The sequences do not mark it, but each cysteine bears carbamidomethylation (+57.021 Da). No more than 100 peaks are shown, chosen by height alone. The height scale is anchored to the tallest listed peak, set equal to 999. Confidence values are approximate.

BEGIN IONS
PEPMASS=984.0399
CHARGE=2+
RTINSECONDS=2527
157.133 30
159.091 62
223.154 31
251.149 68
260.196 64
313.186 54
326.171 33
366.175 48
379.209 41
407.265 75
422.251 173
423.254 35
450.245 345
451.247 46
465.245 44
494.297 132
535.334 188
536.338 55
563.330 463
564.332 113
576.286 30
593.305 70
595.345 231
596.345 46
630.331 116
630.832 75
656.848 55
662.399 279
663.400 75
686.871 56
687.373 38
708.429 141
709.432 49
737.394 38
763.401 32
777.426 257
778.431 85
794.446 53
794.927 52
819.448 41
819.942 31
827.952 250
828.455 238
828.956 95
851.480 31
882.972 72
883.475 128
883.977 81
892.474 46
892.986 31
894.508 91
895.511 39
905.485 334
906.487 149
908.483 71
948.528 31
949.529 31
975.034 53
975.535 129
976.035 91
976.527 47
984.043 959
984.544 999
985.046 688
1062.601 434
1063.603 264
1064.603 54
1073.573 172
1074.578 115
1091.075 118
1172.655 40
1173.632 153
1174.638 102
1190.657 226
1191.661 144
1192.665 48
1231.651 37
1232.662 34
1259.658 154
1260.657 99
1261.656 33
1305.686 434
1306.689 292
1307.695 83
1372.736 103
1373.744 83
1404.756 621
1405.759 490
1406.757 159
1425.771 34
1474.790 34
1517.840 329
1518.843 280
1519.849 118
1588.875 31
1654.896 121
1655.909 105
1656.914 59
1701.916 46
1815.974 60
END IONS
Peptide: ALQHLVDQPAWITSFLK [0.99]
Calculated mass: 1966.0676 Da; Matched intensity: 93%; Bonds covered: 13 of 16; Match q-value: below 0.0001; Neutral mass: 1966.065 Da; Termini: one end was not made by the enzyme; Order taken from the database: L2-Q3, P9-A10, L16-K17
Peak annotations: 260.20 = y2, 407.27 = y3, 494.30 = y4, 595.35 = y5, 708.43 = y6, 894.51 = y7, 1062.60 = y9, 1190.66 = y10, 1305.69 = y11, 1404.76 = y12, 1517.84 = y13, 1654.90 = y14, 827.95 = y14 2+, 948.53 = y16 2+, 313.19 = b3, 450.25 = b4, 563.33 = b5, 662.40 = b6, 777.43 = b7, 905.49 = b8, 1073.57 = b10, 1259.66 = b11, 630.33 = b11 2+, 1372.74 = b12, 686.87 = b12 2+, 737.39 = b13 2+, 1172.66 = y10-H2O, 1173.63 = y10-NH3, 882.97 = y15-H2O 2+, 883.48 = y15-NH3 2+, 157.13 = a2, 422.25 = a4, 535.33 = a5, 1231.65 = a11, 975.03 = precursor-H2O 2+, 975.54 = precursor-NH3 2+, 984.04 = precursor 2+, 223.15 = HL-CO internal, 251.15 = HL internal, 379.21 = LQH internal, 465.25 = HLVD internal, 159.09 = immonium W, 423.25 = a4 M+1, 451.25 = b4 M+1, 536.34 = a5 M+1, 564.33 = b5 M+1, 596.35 = y5 M+1, 630.83 = b11 2+ M+1, 663.40 = b6 M+1, 687.37 = b12 2+ M+1, 709.43 = y6 M+1, 778.43 = b7 M+1, 828.46 = y14 2+ M+1, 828.96 = y14 2+ M+2, 883.98 = y15-NH3 2+ M+1, 895.51 = y7 M+1, 906.49 = b8 M+1, 976.04 = precursor-NH3 2+ M+1, 984.54 = precursor 2+ M+1, 985.05 = precursor 2+ M+2, 1063.60 = y9 M+1, 1064.60 = y9 M+2, 1074.58 = b10 M+1, 1174.64 = y10-NH3 M+1, 1191.66 = y10 M+1, 1192.67 = y10 M+2, 1232.66 = a11 M+1, 1260.66 = b11 M+1, 1261.66 = b11 M+2, 1306.69 = y11 M+1, 1307.70 = y11 M+2, 1373.74 = b12 M+1, 1405.76 = y12 M+1, 1406.76 = y12 M+2, 1518.84 = y13 M+1, 1519.85 = y13 M+2, 1655.91 = y14 M+1, 1656.91 = y14 M+2

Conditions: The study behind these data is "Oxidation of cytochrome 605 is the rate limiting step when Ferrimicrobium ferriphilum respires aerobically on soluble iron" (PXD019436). Derived from Ferrimicrobium acidiphilum DSM 19497. The sample: strain: DSM 19497; material: cells. The proteins were cleaved with trypsin. MS instrument: Orbitrap Fusion | fragmentation: HCD.